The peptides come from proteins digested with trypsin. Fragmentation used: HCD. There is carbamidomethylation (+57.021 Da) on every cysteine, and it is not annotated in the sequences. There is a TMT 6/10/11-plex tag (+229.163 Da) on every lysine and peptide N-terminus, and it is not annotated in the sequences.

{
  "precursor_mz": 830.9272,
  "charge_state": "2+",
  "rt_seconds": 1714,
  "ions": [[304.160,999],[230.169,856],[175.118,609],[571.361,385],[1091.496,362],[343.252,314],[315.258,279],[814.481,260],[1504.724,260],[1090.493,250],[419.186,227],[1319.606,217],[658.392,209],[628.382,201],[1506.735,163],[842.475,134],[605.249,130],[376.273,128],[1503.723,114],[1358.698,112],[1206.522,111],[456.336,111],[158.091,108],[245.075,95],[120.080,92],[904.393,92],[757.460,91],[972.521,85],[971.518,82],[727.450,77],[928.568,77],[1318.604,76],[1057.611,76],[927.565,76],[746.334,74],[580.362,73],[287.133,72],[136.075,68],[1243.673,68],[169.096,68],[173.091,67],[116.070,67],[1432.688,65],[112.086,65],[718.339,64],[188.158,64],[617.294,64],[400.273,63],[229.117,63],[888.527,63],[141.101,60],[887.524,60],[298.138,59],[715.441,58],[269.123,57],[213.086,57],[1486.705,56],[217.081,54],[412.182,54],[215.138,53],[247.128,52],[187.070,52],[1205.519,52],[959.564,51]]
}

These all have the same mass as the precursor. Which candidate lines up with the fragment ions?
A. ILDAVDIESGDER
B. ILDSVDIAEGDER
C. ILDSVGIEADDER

Answer: C

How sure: 99%
Peaks accounted for:
- 175.118: y1
- 304.160: y2
- 419.186: y3
- 605.249: y5
- 904.393: y8
- 1090.493: y10
- 1205.519: y11
- 1318.604: y12
- 343.252: b1
- 456.336: b2
- 571.361: b3
- 658.392: b4
- 757.460: b5
- 814.481: b6
- 927.565: b7
- 158.091: y1-NH3
- 287.133: y2-NH3
- 315.258: a1
- 187.070: internal-AD
- 217.081: internal-DE-CO
- 229.117: internal-LD
- 245.075: internal-DE
- 112.086: imm(R-NH3)
- 230.169: cleaved tag
- 928.568: b7 M+1